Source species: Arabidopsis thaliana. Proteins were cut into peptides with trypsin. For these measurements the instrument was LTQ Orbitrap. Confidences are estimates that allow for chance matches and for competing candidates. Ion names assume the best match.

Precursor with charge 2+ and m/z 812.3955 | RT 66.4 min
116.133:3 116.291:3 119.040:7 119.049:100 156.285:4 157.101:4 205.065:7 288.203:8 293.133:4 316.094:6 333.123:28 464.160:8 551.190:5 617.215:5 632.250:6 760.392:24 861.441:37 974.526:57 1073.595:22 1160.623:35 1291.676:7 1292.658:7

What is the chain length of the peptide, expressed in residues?
Residues: 15.

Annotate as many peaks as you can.
b2 205.065; y2 288.203; b3-NH3 316.094; b3 333.123; b4 464.160; b5 551.190; b6-H2O 632.250; y7 760.392; y8 861.441; y9 974.526; y10 1073.595; y11 1160.623; y12 1291.676

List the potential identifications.
M(+15.99)GQMSVLTGTQGEIR - 99%

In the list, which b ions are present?
b2, b3, b4 and b5.

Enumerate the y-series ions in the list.
y2, y7, y8, y9, y10, y11 and y12.